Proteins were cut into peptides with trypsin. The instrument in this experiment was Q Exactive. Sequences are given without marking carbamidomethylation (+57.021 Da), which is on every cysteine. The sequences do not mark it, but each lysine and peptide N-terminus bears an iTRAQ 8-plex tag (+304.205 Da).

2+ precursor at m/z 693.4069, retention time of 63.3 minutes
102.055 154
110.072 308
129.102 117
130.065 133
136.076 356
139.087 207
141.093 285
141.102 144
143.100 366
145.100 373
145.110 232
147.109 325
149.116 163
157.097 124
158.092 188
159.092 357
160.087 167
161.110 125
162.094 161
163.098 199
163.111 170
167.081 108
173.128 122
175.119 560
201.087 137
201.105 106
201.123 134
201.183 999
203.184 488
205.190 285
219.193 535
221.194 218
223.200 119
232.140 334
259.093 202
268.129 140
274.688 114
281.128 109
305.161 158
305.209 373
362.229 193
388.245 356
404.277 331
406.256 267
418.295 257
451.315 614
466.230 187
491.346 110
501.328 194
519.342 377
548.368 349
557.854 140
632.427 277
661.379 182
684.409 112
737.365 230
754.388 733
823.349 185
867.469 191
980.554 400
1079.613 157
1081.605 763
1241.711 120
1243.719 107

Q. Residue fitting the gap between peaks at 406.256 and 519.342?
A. The match is leucine or isoleucine (L/I): gap 113.086, residue mass 113.084.

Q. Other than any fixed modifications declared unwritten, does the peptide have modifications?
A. Negative.

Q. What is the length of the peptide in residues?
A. The peptide is 9 residues long.

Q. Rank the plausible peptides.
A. TLIPSTFFR (95%)

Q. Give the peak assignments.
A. 175.119 y1 +R; 754.388 y6; 867.469 y7 +I; 980.554 y8 +L; 406.256 b1 +T; 519.342 b2 +L; 632.427 b3 +I; 158.092 y1-NH3; 305.161 y2-NH3; 737.365 y6-NH3; 501.328 b2-H2O; 491.346 a2; 684.409 parent-H2O++; 305.209 whole tag

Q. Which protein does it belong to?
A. Collagen alpha-1(XV) chain (COL15A1, P39059), residues 81 to 89.

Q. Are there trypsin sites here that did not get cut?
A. Zero missed sites.